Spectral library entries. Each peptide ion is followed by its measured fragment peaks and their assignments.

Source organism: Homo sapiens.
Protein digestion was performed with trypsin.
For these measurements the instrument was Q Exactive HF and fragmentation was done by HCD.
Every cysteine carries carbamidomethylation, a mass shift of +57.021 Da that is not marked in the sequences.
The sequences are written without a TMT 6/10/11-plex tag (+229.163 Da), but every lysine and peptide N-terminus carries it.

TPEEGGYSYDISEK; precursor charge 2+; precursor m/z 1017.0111
110.072 37
136.076 90 Imm-Y
138.055 125
155.126 34
168.066 49
173.150 254
175.119 23
176.166 32
186.153 136
199.108 77 internal PE-CO
204.087 40
210.123 21
222.157 19
223.108 28 internal YS-CO
227.102 97 internal PE
229.167 24
230.170 999 whole tag
230.176 115
238.118 22
248.181 20
251.103 27 internal YS
258.156 58
259.197 51
274.092 31
287.191 175
303.222 344 a1
331.217 368 b1
333.189 24
356.145 44 internal PEE
366.130 27 internal SYD
376.275 270 y1
413.167 25 internal PEEG
438.232 31
470.188 23 internal PEEGG
505.318 88 y2
529.319 44 a3
551.317 18
557.314 73 b3
592.350 221 y3
605.256 48
658.360 50 a4
666.344 17
686.356 54 b4
705.434 207 y4
743.379 21 b5
800.398 46 b6
820.461 73 y5
844.429 18
935.468 44 a7
963.463 39 b7
974.530 20
980.367 18
983.525 54 y6
998.372 38
1050.495 32 b8
1070.557 57 y7
1126.486 21
1291.647 20
1328.585 87 b10
1347.664 45 y10
1476.710 25 y11
1702.803 50 y13
1878.896 29
1879.901 41
Confidence: near certain

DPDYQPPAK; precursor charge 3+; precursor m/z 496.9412
110.072 34
115.087 17
119.049 56
120.081 27
136.076 701 Imm-Y
141.102 44 internal PA-CO
169.097 17 internal PA
173.092 25
173.150 43
175.119 31
175.156 18
181.097 45
185.127 43
186.153 20
188.160 17
195.113 17 internal PP
198.076 17
201.087 40
212.103 17
213.087 32 internal PD
230.170 350 whole tag
230.176 127
248.181 31
272.686 188 y3++
273.212 74
296.159 17
321.212 81 y4++
327.668 26
330.144 22
331.217 36
345.197 393 b1
359.212 101
376.275 537 y1
384.296 58
442.250 54 b2
447.313 280 y2
456.266 17
459.276 29
473.328 25
475.344 106
485.292 61
521.354 18
544.366 513 y3
546.382 81
556.274 44
557.277 999 b3
585.308 42
634.294 59
635.397 19
641.418 232 y4
654.330 106
672.340 110
675.422 30
692.345 77 a4
715.383 33
720.339 108 b4
725.368 23
737.366 54
743.377 94
752.450 21 y5-NH3
814.414 37
820.404 41 a5
848.398 39 b5
943.457 18
Confidence: near certain

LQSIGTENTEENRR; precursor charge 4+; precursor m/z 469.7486
110.072 106
112.087 178 Imm-R-NH3
113.071 162
136.076 317
138.091 75
141.066 246 internal GT-H2O
153.066 95
158.092 119 y1-NH3
159.076 123 internal GT
173.128 161
175.119 634 y1
181.061 127
183.149 83
185.127 275
198.087 81 internal QS-H2O
203.103 112 internal TE-CO
213.087 73 internal TE-H2O
216.098 76 internal QS
223.135 91 y3++
226.082 115
230.170 838 whole tag
230.176 160
231.097 97 internal TE
242.113 152
270.108 136
270.671 126
273.212 67
289.162 66
315.259 350 a1
327.130 67
331.225 66
343.254 959 b1
359.220 131
360.280 506
376.276 216
402.701 85 y6++
428.236 151 y3-NH3
443.317 158 a2
445.263 83 y3
451.209 83 y7-NH3++
459.723 280 y7++
490.318 121
513.322 67
524.244 123 y8++
530.350 433 a3
540.334 613 b3-H2O
541.316 71 b3-NH3
543.304 100
557.279 209 y4-NH3
558.345 999 b3
563.747 93
574.768 71 y9++
581.364 252
594.273 193 y10-H2O++
603.279 670 y10++
614.377 99
642.372 151
674.361 69
686.321 174 y5-NH3
781.444 299
787.369 155 y6-NH3
884.385 71
901.412 141 y7-NH3
1049.450 90
Confidence: near certain

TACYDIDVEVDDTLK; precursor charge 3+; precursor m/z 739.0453
120.081 160
136.076 360 Imm-Y
173.150 31
175.119 43
176.160 26
181.061 33
183.113 64
187.071 28
187.108 52
199.071 117
201.123 75
207.113 36
208.097 38
211.108 54
217.082 43
224.103 29
229.118 318
230.170 399 whole tag
230.176 67
235.107 25
265.118 47
270.108 83
279.098 33
280.129 26
282.181 174
293.113 125
298.140 197
310.176 518
316.150 44
322.140 30
331.254 25
344.145 25 internal DID
351.119 46
364.150 26
369.177 26
376.276 999 y1
384.297 91
395.119 28
402.255 32 b2
433.297 58
439.218 169
451.182 30
489.360 800 y2
490.230 30
508.240 164
526.251 63
538.370 27
540.386 40
562.286 109 b3
579.277 134
588.428 339
590.407 70 y3
597.288 29
699.460 50
705.434 38 y4
717.471 269
725.348 37 b4
820.462 61 y5
840.376 228 b5
880.534 223
893.441 27
951.572 47
1038.603 41
1068.486 175 b7
Confidence: near certain

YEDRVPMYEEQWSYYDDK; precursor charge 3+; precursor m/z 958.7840
110.072 74
120.081 44
121.029 166
136.076 244 Imm-Y
138.052 39
138.055 999
144.066 77
159.092 142 Imm-W
167.034 137
168.066 354
173.150 36
175.119 61
179.034 56
185.092 49
185.127 41
186.076 171
197.044 91
201.105 35
204.087 370
212.103 59
214.071 39
215.055 38
223.108 38
229.101 37
230.170 534 whole tag
230.177 145
240.098 41
274.092 334
292.103 44
304.369 46
343.254 52
366.139 109
376.276 404 y1
384.296 115
393.233 48 b1
397.206 52 b4++
481.349 55
491.302 170 y2
497.380 75
522.275 39 b2
597.342 42
606.330 91 y3
637.302 86 b3
692.842 71
706.840 59 b9++
748.382 47
751.381 34 y4-H2O
757.362 65
769.392 96 y4
771.361 100 b10++
776.376 69 b4-NH3
779.874 40
793.401 47 b4
821.392 42
823.417 42
835.390 52 b11++
835.889 58 b11++ M+1
875.445 104 b5-NH3
932.456 76 y5
962.940 48 b13-H2O++
993.545 51
1019.488 74 y6
1255.654 61
1513.718 35
Confidence: near certain